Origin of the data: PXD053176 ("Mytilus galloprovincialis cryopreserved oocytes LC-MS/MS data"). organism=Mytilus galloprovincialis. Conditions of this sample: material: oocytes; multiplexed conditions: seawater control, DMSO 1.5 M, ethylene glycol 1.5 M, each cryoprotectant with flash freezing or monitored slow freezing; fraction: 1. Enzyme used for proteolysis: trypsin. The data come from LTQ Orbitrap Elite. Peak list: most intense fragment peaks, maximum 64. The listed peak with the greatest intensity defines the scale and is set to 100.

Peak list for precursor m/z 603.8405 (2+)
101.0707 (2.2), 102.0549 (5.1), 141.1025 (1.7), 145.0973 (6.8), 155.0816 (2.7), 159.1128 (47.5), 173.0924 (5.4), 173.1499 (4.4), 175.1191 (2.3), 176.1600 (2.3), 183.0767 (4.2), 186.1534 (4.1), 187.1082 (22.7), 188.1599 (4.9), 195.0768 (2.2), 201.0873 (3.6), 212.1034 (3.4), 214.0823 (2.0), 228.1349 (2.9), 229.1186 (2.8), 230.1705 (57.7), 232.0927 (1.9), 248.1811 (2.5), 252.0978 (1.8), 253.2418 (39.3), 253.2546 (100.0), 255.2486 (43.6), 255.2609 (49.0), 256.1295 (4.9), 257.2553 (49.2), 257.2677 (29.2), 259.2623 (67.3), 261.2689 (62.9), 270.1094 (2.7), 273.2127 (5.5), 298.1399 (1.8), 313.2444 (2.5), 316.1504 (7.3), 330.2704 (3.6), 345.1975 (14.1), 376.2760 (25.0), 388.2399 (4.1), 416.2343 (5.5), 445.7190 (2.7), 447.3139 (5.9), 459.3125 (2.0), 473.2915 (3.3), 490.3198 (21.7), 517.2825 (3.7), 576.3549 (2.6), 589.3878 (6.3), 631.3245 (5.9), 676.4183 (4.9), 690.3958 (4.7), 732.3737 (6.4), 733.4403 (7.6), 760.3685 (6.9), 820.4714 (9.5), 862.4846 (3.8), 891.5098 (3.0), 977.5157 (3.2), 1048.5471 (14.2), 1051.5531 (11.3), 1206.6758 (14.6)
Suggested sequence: (tmt)-DATNEAK(tmt) (confidence 90%)
Chemical formula: C45[13C]8H89N11[15N]2O18; Calculated mass: 1205.6658 Da; Cleavages seen: 6 of 6; Order not shown by the fragments: none
Peak annotations:
  230.1705 intact tag
  376.2760 y1
  1206.6758 prec
  345.1975 b1
  760.3685 b5
  732.3737 a5
  447.3139 y2
  631.3245 b4
  416.2343 b2
  102.0549 immonium E
  690.3958 y4
  388.2399 a2
  862.4846 y6
  517.2825 b3
  576.3549 y3